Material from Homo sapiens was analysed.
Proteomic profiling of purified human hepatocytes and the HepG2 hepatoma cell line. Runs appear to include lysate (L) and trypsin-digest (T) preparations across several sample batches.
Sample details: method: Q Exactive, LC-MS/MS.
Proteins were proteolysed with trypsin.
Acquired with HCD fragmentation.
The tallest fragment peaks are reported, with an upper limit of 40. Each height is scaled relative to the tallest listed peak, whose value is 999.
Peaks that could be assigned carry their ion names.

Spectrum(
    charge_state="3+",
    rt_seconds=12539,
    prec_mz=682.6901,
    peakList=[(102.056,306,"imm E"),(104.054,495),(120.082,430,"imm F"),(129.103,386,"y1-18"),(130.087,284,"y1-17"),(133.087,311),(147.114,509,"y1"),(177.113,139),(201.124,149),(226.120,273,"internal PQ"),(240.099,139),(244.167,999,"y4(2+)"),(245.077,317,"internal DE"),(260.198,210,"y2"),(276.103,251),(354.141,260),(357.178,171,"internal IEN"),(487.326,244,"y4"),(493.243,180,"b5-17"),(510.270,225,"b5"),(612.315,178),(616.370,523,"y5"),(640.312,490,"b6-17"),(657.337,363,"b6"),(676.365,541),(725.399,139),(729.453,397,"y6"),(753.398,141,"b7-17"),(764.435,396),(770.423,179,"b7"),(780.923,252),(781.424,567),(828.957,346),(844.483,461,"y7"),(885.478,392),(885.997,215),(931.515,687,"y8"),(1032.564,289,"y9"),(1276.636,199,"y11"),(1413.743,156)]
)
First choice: LGPQNFIDETSDIENLLK
Certainty: almost certain, 99%
Modified residues: none
Source protein: Ribosome biogenesis protein BMS1 homolog (BMS1, Q14692)
Protein positions: 629-646
Protein's organism: Homo sapiens
Observed mass: 2045.048 Da
Residues the ladder does not order: L1-N5, D8-E9, N15-L16